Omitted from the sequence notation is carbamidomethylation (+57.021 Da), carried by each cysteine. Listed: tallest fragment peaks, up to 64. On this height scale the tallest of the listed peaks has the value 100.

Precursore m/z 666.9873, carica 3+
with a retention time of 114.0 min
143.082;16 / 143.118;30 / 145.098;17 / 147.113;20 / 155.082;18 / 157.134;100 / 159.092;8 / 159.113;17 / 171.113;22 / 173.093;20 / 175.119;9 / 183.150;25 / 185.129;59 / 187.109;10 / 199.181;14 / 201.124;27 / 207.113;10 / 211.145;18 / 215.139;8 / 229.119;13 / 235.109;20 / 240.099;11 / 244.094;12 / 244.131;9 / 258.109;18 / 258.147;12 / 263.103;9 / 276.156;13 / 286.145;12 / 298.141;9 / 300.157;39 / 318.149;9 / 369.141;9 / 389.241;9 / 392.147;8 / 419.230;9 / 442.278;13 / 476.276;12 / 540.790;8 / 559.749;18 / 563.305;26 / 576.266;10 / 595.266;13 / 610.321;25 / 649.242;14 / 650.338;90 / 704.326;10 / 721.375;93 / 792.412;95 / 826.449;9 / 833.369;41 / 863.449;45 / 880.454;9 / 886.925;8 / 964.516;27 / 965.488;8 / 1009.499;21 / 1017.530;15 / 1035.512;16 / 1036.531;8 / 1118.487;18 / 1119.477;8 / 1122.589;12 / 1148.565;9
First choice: ALDFEQEMATAAASSSLEK
Chance of being right: 99%
Alternative assignments: -
Elemental formula: C84H135N21O33S | Error: +7.4 ppm | Explained intensity: 67% | Source protein: Actin (NEMVEDRAFT_v1g169611, A7SEB1) | Residues the ladder does not order: A1-L2, F4-E5, M8-T10
What each peak is:
AA internal: 143.082
AT-CO internal: 145.098
y1: 147.113
AT-H2O internal: 155.082
a2: 157.134
AT internal: 173.093
b2: 185.129
SL internal: 201.124
LD internal: 229.119
DF-CO internal: 235.109
EQ-H2O internal: 240.099
ATA internal: 244.131
EQ internal: 258.109
y2-H2O: 258.147
DF internal: 263.103
y2: 276.156
b3: 300.157
y3: 389.241
DFE internal: 392.147
y4: 476.276
y5: 563.305
b5: 576.266
y6: 650.338
b6: 704.326
y7: 721.375
y8: 792.412
b7: 833.369
y9: 863.449
y11-H2O: 1017.530
b10-H2O: 1118.487
b10-NH3: 1119.477
y12-H2O: 1148.565

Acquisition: Organism of origin: Nematostella vectensis. Experimental condition: material: whole polyps (3 females pooled); strain: North Carolina population; treatment: control (20 °C, normal conditions). The digestion used trypsin. Note that the data were acquired on Q Exactive with HCD fragmentation.